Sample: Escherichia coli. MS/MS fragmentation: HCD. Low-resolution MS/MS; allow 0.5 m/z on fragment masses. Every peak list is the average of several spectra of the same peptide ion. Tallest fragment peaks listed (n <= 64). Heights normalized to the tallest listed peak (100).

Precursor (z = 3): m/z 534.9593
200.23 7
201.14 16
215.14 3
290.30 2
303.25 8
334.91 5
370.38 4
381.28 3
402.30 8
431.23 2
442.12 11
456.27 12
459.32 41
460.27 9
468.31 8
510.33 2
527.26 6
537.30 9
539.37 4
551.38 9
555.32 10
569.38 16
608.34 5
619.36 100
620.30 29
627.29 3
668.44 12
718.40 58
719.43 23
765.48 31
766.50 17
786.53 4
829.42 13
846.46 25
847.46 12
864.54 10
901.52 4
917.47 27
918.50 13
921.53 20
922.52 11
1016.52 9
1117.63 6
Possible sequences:
- LSTALTVAQVC[+57.0215]GVQR | near certain, 99%
Matched intensity: 70%; Protein's organism: Escherichia coli; Order taken from the database: L1-S2, T3-L5, Q14-R15
Fragment annotation: y2 = 303.25 | y3 = 402.30 | y4 = 459.32 | y5 = 619.36 | y6 = 718.40 | y7 = 846.46 | y8 = 917.47 | y9 = 1016.52 | y10 = 1117.63 | b2 = 201.14 | y7-NH3 = 829.42 | b5-H2O = 468.31 | b6-H2O = 569.38 | b7-H2O = 668.44 | b7-H2O²⁺ = 334.91 | b8-H2O²⁺ = 370.38 | y4 iso1 = 460.27 | y5 iso1 = 620.30 | y6 iso1 = 719.43 | y7 iso1 = 847.46 | y8 iso1 = 918.50